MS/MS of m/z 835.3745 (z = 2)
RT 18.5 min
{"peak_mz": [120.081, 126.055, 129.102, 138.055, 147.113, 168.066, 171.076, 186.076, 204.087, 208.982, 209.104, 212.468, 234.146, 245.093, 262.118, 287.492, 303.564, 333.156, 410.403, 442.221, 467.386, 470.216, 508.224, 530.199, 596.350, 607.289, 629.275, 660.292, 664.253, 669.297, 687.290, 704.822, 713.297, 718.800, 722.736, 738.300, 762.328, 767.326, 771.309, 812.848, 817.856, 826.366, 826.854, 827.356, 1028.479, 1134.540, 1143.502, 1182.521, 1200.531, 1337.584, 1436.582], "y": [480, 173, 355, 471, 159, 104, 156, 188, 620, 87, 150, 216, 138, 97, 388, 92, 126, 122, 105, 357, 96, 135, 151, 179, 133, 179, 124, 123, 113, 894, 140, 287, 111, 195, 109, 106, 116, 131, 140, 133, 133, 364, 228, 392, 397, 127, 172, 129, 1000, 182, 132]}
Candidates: no peptide assigned
Observed mass: 1668.734 Da

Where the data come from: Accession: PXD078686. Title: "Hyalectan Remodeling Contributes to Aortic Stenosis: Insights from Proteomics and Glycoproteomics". The sample was prepared from Homo sapiens. Sample details: material: aortic valve leaflet; extract: 4 M guanidine hydrochloride extract (core matrisome), deglycosylated. The digesting enzyme was trypsin. MS instrument: Q Exactive HF | fragmentation: HCD.